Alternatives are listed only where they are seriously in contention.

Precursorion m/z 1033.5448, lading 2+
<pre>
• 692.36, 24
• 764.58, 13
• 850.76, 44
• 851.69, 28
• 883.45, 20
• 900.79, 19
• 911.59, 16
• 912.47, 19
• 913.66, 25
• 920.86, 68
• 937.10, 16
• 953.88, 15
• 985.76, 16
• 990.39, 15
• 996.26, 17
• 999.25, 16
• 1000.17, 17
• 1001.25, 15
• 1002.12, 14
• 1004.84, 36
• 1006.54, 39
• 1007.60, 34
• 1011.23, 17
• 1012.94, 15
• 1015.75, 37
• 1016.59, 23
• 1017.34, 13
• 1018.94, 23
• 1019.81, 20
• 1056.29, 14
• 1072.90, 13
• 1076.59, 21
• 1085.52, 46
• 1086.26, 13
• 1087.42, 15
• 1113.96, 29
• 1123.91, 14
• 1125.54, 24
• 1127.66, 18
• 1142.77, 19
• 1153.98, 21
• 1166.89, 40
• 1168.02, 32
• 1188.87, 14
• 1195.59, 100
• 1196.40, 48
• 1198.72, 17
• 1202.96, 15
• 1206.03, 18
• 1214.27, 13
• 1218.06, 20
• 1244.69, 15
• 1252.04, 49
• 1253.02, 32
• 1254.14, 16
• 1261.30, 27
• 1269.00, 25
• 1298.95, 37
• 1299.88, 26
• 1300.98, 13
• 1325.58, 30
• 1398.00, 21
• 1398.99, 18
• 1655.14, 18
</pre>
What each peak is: y6 at 692.36; y8 +SA at 850.76; y10 +GV at 1006.54; y11 +F at 1153.98; y12 +D at 1269.00; y13 +E at 1398.00; y16 +GSL at 1655.14; y18^2 +GQ at 920.86; b9 at 913.66; b12-H2O at 1198.72; y8+i at 851.69; y13+i at 1398.99
Assignment: LIGQGSLEDFGVSAAVVEFK
Confidence: high, 90%
Alternatives: none close
Formula: C94H148N22O30
Precursor mass error: +0.9 ppm
Intensity explained: 22%
Bonds covered: 8 of 19
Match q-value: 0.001
Precursor neutral mass: 2065.075 Da

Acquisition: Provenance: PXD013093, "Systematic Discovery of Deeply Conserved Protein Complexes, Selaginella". The sample was obtained from Selaginella moellendorffii. Sample details: run type: fraction series; material: green tissue; extract: native protein extract, size exclusion chromatography; fraction: SEC fraction 40. The peptides result from digestion with trypsin. These spectra were measured on Orbitrap Fusion Lumos. Fragment masses are of low resolution, good to about 0.5 m/z.